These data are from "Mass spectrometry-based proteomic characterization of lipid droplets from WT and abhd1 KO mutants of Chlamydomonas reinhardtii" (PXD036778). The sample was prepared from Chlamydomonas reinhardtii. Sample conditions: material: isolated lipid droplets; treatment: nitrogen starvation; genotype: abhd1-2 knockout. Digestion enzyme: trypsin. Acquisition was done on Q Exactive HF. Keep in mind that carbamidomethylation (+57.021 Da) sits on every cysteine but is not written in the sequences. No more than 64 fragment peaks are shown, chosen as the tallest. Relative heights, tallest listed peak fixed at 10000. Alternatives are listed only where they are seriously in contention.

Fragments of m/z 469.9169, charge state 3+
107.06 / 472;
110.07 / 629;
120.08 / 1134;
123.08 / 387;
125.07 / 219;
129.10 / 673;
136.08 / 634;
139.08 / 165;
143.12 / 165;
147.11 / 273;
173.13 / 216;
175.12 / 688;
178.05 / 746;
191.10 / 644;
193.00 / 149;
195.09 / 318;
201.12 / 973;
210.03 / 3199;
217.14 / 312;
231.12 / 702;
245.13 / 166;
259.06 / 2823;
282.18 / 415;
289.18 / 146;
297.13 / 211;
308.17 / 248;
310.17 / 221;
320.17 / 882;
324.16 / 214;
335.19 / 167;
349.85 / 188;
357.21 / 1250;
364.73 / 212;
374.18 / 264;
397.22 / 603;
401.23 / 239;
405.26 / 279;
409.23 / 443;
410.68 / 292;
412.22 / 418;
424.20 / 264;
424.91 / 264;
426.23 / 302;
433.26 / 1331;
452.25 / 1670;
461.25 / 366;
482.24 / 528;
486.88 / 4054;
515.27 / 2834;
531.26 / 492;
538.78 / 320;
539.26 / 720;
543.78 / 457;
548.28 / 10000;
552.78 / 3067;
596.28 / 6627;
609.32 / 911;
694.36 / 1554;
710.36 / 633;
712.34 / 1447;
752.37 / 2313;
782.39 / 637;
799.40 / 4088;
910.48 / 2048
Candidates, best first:
#1 RYIDFSKHGLTA (99%)
Modified residues: none; Calculated monoisotopic mass: 1406.7306 Da; Precursor error: -1.3 ppm; Bond coverage: 7 of 11; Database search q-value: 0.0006; Species: Chlamydomonas reinhardtii; Stretches of unproven order: R1-Y2, F5-S6, H8-G9, T11-A12
Ions assigned:
548.28: b4+
552.78: b9++
515.27: b8-H2O++
910.48: b7+
433.26: b3+
120.08: immonium F
609.32: b10++
320.17: b2+
191.10: y2+
782.39: b6+
136.08: immonium Y
110.07: immonium H
531.26: b4-NH3+
543.78: b9-H2O++
405.26: a3+
308.17: int. HGL